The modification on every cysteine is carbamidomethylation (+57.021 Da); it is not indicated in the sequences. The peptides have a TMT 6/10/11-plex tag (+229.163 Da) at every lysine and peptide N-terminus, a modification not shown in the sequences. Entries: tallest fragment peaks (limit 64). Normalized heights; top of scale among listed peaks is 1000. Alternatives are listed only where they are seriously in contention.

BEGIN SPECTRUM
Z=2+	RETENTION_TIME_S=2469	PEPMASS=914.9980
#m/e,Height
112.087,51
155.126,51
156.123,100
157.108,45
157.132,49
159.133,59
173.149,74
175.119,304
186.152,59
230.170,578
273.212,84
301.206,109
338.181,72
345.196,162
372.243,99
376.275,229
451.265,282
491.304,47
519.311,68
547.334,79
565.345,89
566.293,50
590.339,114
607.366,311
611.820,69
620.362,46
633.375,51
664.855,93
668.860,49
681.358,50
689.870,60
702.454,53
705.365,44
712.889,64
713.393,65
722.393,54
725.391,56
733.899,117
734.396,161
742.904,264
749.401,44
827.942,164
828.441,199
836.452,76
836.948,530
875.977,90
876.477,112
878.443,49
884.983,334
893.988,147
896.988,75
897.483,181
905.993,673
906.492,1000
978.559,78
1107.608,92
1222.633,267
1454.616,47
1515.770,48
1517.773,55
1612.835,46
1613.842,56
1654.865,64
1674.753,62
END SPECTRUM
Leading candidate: DKFEEDRIYR
Est. probability: 99%
Modifications: only the fixed ones; Elemental formula: C76[13C]8H131N19[15N]2O24; Calculated mass: 1827.9885 Da; Error: -3.8 ppm; Source protein: Acetyl-CoA carboxylase 1 (Acaca, Q5SWU9); Protein's organism: Mus musculus; Measured neutral mass: 1827.981 Da
Interpreted peaks: immonium R-NH3 (112.087); y1-H2O+ (157.108); y1+ (175.119); whole tag (230.170); y2+ (338.181); b1+ (345.196); y3+ (451.265); y4-NH3+ (590.339); y4+ (607.366); b6++ (611.820); b7-NH3++ (681.358); b7++ (689.870); b2+ (702.454); y5-NH3+ (705.365); y5+ (722.393); y9-H2O++ (733.899); y9-NH3++ (734.396); y9++ (742.904); b9++ (827.942); b9++ M+1 (828.441); precursor-H2O++ (905.993); precursor-NH3++ (906.492); b4+ (978.559); b5+ (1107.608); b6+ (1222.633)

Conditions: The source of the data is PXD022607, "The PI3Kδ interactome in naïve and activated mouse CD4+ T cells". The sample was obtained from Mus musculus. Sample details: material: CD4+ T cell blasts; extract: streptavidin affinity purification; mixed: p110δ-AviTag vs control pull-down, unstimulated vs TCR-stimulated. Digestion enzyme: trypsin. Instrument used: Q Exactive Plus. Fragmentation used: HCD.